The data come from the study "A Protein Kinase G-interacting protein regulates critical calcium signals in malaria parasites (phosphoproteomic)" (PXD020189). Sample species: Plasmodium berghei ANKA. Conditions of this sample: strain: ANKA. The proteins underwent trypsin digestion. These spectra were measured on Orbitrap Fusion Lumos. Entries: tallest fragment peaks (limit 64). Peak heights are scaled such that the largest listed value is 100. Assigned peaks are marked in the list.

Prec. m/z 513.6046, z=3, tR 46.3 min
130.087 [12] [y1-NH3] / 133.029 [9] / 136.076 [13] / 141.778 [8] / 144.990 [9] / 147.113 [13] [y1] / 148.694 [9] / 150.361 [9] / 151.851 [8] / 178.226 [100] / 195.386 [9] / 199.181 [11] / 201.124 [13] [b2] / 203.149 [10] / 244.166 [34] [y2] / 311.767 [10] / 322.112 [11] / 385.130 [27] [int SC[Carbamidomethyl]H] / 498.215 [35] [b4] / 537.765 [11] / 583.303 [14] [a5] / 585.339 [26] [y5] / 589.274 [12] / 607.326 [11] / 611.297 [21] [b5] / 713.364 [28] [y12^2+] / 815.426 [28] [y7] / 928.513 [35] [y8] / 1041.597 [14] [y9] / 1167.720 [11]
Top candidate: ISC[Carbamidomethyl]HILTENLNPK, near certain
Modifications: carbamidomethylation on C3; Chemical formula: C66H111N19O21S; Backbone bonds with an ion: 8 of 12; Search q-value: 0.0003; Protein: Uncharacterized protein (PBANKA_1235700, A0A509AR94); Neutral mass: 1537.792 Da